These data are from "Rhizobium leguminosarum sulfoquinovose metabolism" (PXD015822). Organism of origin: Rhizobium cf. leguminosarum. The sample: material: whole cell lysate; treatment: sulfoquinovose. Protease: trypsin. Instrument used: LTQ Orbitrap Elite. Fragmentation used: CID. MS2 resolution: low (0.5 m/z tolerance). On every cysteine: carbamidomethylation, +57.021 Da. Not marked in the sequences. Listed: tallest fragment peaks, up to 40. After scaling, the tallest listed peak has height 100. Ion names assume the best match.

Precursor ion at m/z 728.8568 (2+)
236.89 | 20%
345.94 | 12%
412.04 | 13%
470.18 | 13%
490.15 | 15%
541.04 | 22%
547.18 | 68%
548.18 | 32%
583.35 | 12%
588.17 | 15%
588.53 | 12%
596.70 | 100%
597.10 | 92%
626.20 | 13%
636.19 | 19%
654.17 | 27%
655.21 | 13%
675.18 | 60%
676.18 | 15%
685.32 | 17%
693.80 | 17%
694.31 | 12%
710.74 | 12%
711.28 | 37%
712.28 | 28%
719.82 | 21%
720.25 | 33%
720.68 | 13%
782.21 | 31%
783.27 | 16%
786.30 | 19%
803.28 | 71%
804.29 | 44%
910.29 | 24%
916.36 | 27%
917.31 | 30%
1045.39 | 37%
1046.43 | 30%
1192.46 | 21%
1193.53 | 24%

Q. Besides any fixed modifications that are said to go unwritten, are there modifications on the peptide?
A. None.

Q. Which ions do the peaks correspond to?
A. y4 (345.94), y6 +GS (490.15), y7 +G (547.18), y8 +Q (675.18), y9 +Q (803.28), y10 +L (916.36), y11 +E (1045.39), y12 +F (1192.46), y12^2 (596.70), b3 +TYF (412.04), b4 +E (541.04), b5 +L (654.17), b6 +Q (782.21), b7 +Q (910.29), y9-NH3 (786.30), b5-H2O (636.19), a2 (236.89), a5 (626.20), p-H2O^2 (719.82), y7 13C (548.18), b5 13C (655.21), y8 13C (676.18), b6 13C (783.27), y9 13C (804.29), y11 13C (1046.43)

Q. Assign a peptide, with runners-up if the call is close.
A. TYFELQQGGSAGAK (prob. 0.99)